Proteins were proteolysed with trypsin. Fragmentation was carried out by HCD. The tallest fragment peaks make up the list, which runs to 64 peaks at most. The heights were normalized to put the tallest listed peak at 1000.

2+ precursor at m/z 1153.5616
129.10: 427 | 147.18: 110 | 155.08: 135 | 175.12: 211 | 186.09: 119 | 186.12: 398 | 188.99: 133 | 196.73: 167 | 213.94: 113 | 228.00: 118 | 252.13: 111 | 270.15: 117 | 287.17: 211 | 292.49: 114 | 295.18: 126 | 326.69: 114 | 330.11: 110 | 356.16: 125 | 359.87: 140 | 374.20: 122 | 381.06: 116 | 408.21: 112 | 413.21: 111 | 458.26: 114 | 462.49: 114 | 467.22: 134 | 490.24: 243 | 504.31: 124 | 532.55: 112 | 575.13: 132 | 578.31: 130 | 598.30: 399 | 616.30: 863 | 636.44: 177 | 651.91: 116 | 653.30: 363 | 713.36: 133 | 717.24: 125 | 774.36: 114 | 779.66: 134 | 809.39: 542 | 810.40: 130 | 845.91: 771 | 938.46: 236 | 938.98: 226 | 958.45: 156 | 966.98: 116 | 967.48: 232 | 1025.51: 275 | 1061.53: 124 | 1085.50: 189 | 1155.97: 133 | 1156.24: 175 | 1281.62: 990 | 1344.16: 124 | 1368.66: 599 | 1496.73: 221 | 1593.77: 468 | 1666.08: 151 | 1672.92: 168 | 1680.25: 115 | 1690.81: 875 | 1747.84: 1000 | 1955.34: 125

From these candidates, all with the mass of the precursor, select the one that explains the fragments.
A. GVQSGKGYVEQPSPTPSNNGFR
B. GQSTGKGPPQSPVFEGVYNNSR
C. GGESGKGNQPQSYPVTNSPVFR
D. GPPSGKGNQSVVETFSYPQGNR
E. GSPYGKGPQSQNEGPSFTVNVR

The answer is B, GQSTGKGPPQSPVFEGVYNNSR. Matched fragment ions of the b and y series: 1 for A, 19 for B, 2 for C, 3 for D and 1 for E.

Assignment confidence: 99%
Assignments: 175.12 -> y1 | 490.24 -> y4 | 653.30 -> y5 | 809.39 -> y7 | 1085.50 -> y9 | 1281.62 -> y11 | 1368.66 -> y12 | 1496.73 -> y13 | 1593.77 -> y14 | 1690.81 -> y15 | 845.91 -> y15++ | 1747.84 -> y16 | 966.98 -> y18++ | 186.09 -> b2 | 616.30 -> b7 | 713.36 -> b8 | 810.40 -> b9 | 938.46 -> b10 | 1025.51 -> b11 | 356.16 -> b4-H2O | 598.30 -> b7-H2O | 155.08 -> internal GP | 186.12 -> internal GK | 252.13 -> internal GPP | 287.17 -> internal TGK | 374.20 -> internal STGK | 967.48 -> y18++ isotope